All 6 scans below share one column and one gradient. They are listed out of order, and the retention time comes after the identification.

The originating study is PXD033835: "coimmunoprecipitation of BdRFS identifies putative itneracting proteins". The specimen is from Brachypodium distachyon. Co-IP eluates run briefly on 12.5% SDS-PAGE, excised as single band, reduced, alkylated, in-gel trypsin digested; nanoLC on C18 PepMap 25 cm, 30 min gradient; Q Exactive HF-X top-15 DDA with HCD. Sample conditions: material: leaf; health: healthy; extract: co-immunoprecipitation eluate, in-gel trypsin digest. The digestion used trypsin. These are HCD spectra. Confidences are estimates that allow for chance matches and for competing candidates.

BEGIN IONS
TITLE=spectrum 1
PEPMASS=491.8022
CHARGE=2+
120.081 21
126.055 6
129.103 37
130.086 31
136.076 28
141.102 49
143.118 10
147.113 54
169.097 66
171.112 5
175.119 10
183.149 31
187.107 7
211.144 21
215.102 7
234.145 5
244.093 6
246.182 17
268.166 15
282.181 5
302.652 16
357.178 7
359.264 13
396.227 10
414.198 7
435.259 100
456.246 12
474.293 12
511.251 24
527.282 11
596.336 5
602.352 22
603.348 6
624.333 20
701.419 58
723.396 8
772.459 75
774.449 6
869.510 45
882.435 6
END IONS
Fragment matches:
435.259 → y8++
772.459 → y7+
169.097 → int PA
701.419 → y6+
147.113 → y1+
141.102 → int PA-CO
869.510 → y8+
129.103 → y1-H2O+
183.149 → a2+
130.086 → y1-NH3+
511.251 → int PAVQD
602.352 → y5+
211.144 → b2+
624.333 → b6+
246.182 → y2+
268.166 → int PAV
359.264 → y3+
474.293 → y4+
456.246 → int VQDL
143.118 → int AV-CO
396.227 → int PAVQ
357.178 → int QDL
414.198 → int AVQD
244.093 → int QD
171.112 → int AV
282.181 → b3+
Ranking:
* IPAVQDLVK [99%]
Retention time: 19.3 min

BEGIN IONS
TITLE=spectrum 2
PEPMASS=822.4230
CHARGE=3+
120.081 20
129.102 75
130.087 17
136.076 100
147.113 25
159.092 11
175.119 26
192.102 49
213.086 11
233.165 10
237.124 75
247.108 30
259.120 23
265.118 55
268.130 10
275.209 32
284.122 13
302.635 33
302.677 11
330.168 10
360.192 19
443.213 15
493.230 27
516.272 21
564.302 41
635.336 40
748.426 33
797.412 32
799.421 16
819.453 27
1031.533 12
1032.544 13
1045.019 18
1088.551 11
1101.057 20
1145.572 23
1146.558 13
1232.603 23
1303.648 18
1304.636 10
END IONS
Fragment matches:
136.076 → Y immonium
129.102 → y1-H2O+
237.124 → a2+
265.118 → b2+
564.302 → y5+
635.336 → y6+
748.426 → y7+
275.209 → y2+
247.108 → b2-H2O+
819.453 → y8+
493.230 → b4+
147.113 → y1+
1145.572 → y12+
1232.603 → y13+
516.272 → y10++
1101.057 → y22++
360.192 → b3-H2O+
1303.648 → y14+
130.087 → y1-NH3+
443.213 → int LDVD
284.122 → int PDA
1032.544 → y10+ isotope
1031.533 → y10+
1088.551 → y11+
213.086 → int PD
330.168 → int TLD
Ranking:
* YTLDVDLKDVASGGPDALASSDKK [99%]
Retention time: 21.7 min

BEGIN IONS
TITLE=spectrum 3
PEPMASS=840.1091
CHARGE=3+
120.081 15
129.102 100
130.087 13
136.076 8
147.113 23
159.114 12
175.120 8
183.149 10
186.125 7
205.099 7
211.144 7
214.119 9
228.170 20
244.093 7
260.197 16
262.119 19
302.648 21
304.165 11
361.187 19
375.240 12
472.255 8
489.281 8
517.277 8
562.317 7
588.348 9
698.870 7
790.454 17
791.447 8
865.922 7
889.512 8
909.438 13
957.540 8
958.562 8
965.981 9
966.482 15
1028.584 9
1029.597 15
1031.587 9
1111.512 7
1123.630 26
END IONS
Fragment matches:
129.102 → y1-H2O+
1123.630 → y11+
147.113 → y1+
228.170 → b2+
361.187 → int FNV
262.119 → int FN
790.454 → y8+
260.197 → y2+
120.081 → F immonium
966.482 → y19++ isotope
130.087 → y1-NH3+
909.438 → y18++
375.240 → b3+
588.348 → b5+
965.981 → y19++
214.119 → int NV
489.281 → b4+
472.255 → b4-NH3+
889.512 → y9+
186.125 → int NV-CO
211.144 → b2-NH3+
562.317 → y11++
865.922 → y17++
Ranking:
* VKFNVLSGTSMAC[Carbamidomethyl]PHVSGIAAMLK [99%]
Retention time: 26.7 min

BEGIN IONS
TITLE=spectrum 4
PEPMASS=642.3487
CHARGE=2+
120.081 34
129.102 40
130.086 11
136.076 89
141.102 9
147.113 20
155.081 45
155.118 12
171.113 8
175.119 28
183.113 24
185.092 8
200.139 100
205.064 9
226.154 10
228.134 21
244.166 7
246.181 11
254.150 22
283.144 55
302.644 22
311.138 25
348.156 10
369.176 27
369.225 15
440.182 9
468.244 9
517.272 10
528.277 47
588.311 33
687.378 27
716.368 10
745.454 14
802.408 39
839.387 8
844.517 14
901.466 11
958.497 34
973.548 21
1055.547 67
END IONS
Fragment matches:
136.076 → Y immonium
283.144 → a2+
129.102 → y1-H2O+
120.081 → F immonium
311.138 → b2+
973.548 → y8+
147.113 → y1+
844.517 → y7+
745.454 → y6+
246.181 → y2+
130.086 → y1-NH3+
440.182 → b3+
Ranking:
* YFEVELKEVK [90%]
Looks chimeric with: NLPGVDVANVER, charge 2, m/z 641.84; its peaks: y1+ 175.119, b2+ 228.134, y4+ 517.272, y5+ 588.311, y6+ 687.378, y7+ 802.408, y9+ 958.497, y10+ 1055.547
Retention time: 17.7 min

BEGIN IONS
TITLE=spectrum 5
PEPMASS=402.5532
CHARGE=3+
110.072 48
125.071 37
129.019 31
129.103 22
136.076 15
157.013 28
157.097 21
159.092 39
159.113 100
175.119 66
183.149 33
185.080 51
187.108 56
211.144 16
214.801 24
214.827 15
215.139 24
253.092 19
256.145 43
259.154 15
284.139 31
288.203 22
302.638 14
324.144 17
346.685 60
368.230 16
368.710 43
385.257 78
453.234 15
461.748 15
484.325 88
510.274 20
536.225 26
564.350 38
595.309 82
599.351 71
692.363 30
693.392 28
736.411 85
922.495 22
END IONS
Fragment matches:
159.113 → a2+
484.325 → y4+
736.411 → y6+
385.257 → y3+
599.351 → y5+
175.119 → y1+
187.108 → b2+
110.072 → H immonium
368.710 → y6++
256.145 → int PW-CO
159.092 → W immonium
183.149 → int PL-CO
284.139 → int PW
536.225 → int PWHD
288.203 → y2+
922.495 → y7+
510.274 → y8++
253.092 → int HD
324.144 → int WH
368.230 → y3-NH3+
211.144 → int PL
453.234 → y7-NH3++
461.748 → y7++
Ranking:
* VSPWHDVPLR [99%]
Retention time: 16.6 min

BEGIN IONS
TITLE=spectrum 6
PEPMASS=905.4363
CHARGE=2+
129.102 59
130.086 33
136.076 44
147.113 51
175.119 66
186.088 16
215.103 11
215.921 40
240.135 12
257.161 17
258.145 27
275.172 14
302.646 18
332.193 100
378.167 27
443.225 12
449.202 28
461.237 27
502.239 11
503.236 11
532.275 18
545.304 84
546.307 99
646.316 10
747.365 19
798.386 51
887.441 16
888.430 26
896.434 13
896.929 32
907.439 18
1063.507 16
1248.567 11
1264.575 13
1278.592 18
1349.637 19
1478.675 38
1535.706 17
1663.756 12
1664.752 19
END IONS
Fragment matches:
332.193 → y3+
129.102 → y1-H2O+
147.113 → y1+
798.386 → y14++
136.076 → Y immonium
1478.675 → b13+
130.086 → y1-NH3+
896.929 → p-NH3++
449.202 → b4+
378.167 → b3+
258.145 → y2-NH3+
461.237 → y4+
747.365 → y7+
1349.637 → b12+
1664.752 → b15+ isotope
532.275 → y5+
1278.592 → b11+
1535.706 → b14+
257.161 → y2-H2O+
186.088 → int NA
1063.507 → b9+
275.172 → y2+
896.434 → p-H2O++
443.225 → y4-H2O+
1663.756 → b15+
215.103 → b2+
646.316 → y6+
Ranking:
* VDYAISREETNAEGQK [99%]
Retention time: 8.6 min